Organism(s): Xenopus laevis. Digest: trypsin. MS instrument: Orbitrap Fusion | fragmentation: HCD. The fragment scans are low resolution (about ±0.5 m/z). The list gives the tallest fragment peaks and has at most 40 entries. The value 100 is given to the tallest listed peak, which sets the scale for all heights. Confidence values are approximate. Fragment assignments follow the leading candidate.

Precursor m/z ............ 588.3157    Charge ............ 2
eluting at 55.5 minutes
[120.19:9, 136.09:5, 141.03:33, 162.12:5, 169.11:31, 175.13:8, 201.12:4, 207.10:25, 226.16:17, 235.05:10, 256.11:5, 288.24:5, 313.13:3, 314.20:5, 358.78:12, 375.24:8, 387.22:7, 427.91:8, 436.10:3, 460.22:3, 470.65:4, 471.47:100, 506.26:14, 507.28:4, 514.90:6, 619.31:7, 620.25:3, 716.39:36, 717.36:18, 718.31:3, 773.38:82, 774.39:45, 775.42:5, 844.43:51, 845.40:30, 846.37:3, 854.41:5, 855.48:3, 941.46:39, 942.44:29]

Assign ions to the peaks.
175.13 = y1; 288.24 = y2; 375.24 = y3; 506.26 = y4; 619.31 = y5; 716.39 = y6; 358.78 = y6(2+); 773.38 = y7; 387.22 = y7(2+); 844.43 = y8; 941.46 = y9; 471.47 = y9(2+); 514.90 = y10(2+); 235.05 = b2; 460.22 = b5; 314.20 = b3-H2O; 207.10 = a2; 507.28 = y4 iso1; 620.25 = y5 iso1; 717.36 = y6 iso1; 774.39 = y7 iso1; 845.40 = y8 iso1; 942.44 = y9 iso1

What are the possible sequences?
1. FSPAGPIMSIR (99%)

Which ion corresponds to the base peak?
It is y9(2+) at m/z 471.47: the last 9 residues (PAGPIMSIR), charge 2+.